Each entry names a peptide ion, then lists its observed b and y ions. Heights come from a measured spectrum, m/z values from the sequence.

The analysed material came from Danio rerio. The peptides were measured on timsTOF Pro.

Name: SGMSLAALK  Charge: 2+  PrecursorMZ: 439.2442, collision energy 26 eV
260.197 1412 (y2)
276.101 1643 (b3)
331.234 3772 (y3)
363.133 903 (b4)
402.271 5996 (y4)
476.217 255 (b5)
515.355 4307 (y5)
547.254 856 (b6)
602.387 10000 (y6)
618.292 856 (b7)
733.428 2084 (y7)
790.449 2477 (y8)

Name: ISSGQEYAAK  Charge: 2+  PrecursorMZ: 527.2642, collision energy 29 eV
201.123 4934 (b2)
289.187 4675 (y3)
452.250 3118 (y4)
581.293 2727 (y5)
709.352 10000 (y6)
766.373 2986 (y7)
853.405 6235 (y8)
940.437 1428 (y9)

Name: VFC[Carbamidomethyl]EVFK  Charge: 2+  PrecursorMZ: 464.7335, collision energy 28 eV
247.144 1438 (b2)
294.181 9609 (y2)
407.175 2810 (b3)
536.217 2288 (b4)
635.286 2810 (b5)
682.323 10000 (y5)
829.391 5034 (y6)

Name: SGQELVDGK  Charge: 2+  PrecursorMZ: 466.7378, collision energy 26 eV
204.134 10000 (y2)
273.119 2856 (b3)
319.161 3572 (y3)
402.162 1688 (b4)
418.230 7339 (y4)
515.246 2856 (b5)
531.314 6753 (y5)
614.314 3311 (b6)
660.356 4351 (y6)
729.341 2598 (b7)
788.415 4155 (y7)
845.436 3767 (y8)

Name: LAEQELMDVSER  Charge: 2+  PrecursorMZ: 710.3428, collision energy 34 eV
304.162 3958 (y2)
314.171 4167 (b3)
391.194 10000 (y3)
442.230 3020 (b4)
490.262 6040 (y4)
571.272 4270 (b5)
605.289 5210 (y5)
684.356 3750 (b6)
736.329 6562 (y6)
849.413 3645 (y7)
978.456 3645 (y8)
1106.515 4375 (y9)
1235.557 938 (y10)

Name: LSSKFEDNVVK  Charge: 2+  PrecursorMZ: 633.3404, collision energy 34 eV
201.123 6069 (b2)
246.181 5625 (y2)
288.155 5000 (b3)
345.250 3840 (y3)
416.250 2322 (b4)
459.293 8931 (y4)
563.319 5181 (b5)
574.320 9463 (y5)
692.361 4285 (b6)
703.362 7500 (y6)
807.388 3750 (b7)
850.430 10000 (y7)
921.431 4197 (b8)
978.525 3215 (y8)
1020.500 5356 (b9)
1065.557 4106 (y9)
1119.568 1697 (b10)
1152.589 5269 (y10)

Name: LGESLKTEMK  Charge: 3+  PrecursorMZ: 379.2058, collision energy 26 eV
278.153 9429 (y2)
318.673 7715 (y5++)
365.211 5000 (b7++)
387.187 3286 (b4)
407.196 6714 (y3)
418.731 7998 (y7++)
483.252 6855 (y8++)
500.271 2856 (b5)
508.244 7285 (y4)
511.763 6855 (y9++)
636.339 10000 (y5)
749.423 4285 (y6)
836.455 1857 (y7)
858.457 5142 (b8)

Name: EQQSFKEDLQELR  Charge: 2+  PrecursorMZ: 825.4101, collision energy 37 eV
258.108 7500 (b2)
288.203 7969 (y2)
386.167 5156 (b3)
417.246 6719 (y3)
473.199 4375 (b4)
545.304 5625 (y4)
620.267 4688 (b5)
658.388 7656 (y5)
748.362 1875 (b6)
773.415 7969 (y6)
877.405 10000 (b7)
902.458 6875 (y7)
992.432 6094 (b8)
1030.553 5938 (y8)
1105.516 2969 (b9)
1177.621 1406 (y9)
1264.653 1875 (y10)
1362.617 7969 (b11)
1392.712 3281 (y11)

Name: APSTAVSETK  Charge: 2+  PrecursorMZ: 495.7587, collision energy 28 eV
248.160 4385 (y2)
357.177 2720 (b4)
428.214 3772 (b5)
464.235 7632 (y4)
527.282 3508 (b6)
563.304 4124 (y5)
614.314 2018 (b7)
634.341 10000 (y6)
735.388 7017 (y7)
822.420 7983 (y8)
919.473 877 (y9)

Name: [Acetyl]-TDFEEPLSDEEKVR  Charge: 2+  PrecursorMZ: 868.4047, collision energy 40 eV
259.092 6816 (b2)
274.187 2615 (y2)
406.161 7954 (b3)
531.325 2500 (y4)
535.203 10000 (b4)
660.367 1250 (y5)
664.246 8979 (b5)
761.299 4204 (b6)
775.394 1136 (y6)
862.427 1023 (y7)
961.415 5229 (b8)
975.511 2500 (y8)
1072.563 1364 (y9)
1201.606 2615 (y10)

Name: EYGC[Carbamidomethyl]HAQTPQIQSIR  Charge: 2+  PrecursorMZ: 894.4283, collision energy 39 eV
288.203 5137 (y2)
293.113 5947 (b2)
350.135 6079 (b3)
375.235 10000 (y3)
503.294 6758 (y4)
510.165 2974 (b4)
616.378 5137 (y5)
647.224 3513 (b5)
718.261 5405 (b6)
744.436 9189 (y6)
841.489 7837 (y7)
846.320 6484 (b7)
942.537 3647 (y8)
947.368 1621 (b8)
1070.595 5811 (y9)
1141.632 6216 (y10)
1278.691 1487 (y11)
1413.622 1216 (b12)

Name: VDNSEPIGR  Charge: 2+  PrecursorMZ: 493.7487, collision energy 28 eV
215.103 5386 (b2)
329.146 2000 (b3)
442.277 6924 (y4)
571.320 8921 (y5)
658.352 10000 (y6)
772.395 1384 (y7)
887.422 2769 (y8)

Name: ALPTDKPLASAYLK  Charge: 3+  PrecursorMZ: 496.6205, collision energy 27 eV
260.197 5112 (y2)
282.181 4658 (b3)
291.168 5681 (y5++)
326.687 3977 (y6++)
362.205 6932 (b7++)
423.260 6023 (y3)
431.755 6478 (y8++)
454.266 2956 (b9++)
494.297 3749 (y4)
495.803 5457 (y9++)
497.782 7157 (b10++)
553.316 1023 (y10++)
581.329 7274 (y5)
603.840 3410 (y11++)
652.366 10000 (y6)
723.404 4091 (b7)
765.451 4204 (y7)
862.503 6932 (y8)
990.598 2046 (y9)
1206.673 1136 (y11)